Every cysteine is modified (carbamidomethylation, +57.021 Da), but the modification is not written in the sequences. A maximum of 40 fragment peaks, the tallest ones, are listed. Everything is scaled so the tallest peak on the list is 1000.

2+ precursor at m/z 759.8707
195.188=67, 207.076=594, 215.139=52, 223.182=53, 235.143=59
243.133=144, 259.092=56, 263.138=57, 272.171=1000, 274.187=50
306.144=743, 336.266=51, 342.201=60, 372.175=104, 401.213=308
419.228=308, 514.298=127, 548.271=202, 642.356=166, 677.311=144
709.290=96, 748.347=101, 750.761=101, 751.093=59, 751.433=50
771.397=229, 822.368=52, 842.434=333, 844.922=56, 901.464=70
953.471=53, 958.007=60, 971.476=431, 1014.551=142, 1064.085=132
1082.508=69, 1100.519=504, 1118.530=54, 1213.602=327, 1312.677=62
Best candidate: [Carbamyl]-YVLEEAEQLEPR
Assignment confidence: 99%
Modifications: carbamylation on the N-terminus
Molecular formula: C66H103N17O24
Precursor error: -6.1 ppm
Bonds covered: 10 of 11
Source protein: Pre-mRNA-splicing factor 38A (PRPF38A, Q8NAV1)
Position in protein: 169-180
Protein's organism: Homo sapiens
Measured neutral mass: 1517.727 Da
Annotation: 272.17: y2, 306.14: b2, 207.08: b1, 1100.52: y9, 971.48: y8, 842.43: y7, 1213.60: y10, 401.21: y3, 419.23: b3, 771.40: y6, 548.27: b4, 642.36: y5, 243.13: LE internal, 677.31: b5, 514.30: y4, 372.18: LEE internal, 748.35: b6, 1082.51: y9-H2O, 1312.68: y11, 342.20: VLE internal, 259.09: EE internal, 1118.53: b9, 953.47: y8-H2O, 215.14: LE-CO internal

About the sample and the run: Sample source (organism): Homo sapiens. The sample: strain: BT-474; material: cultured breast cancer cells; extract: full proteome, hydrophilic strong anion exchange fractionation; fraction: 22. Proteins were digested with trypsin. Ions fragmented via HCD.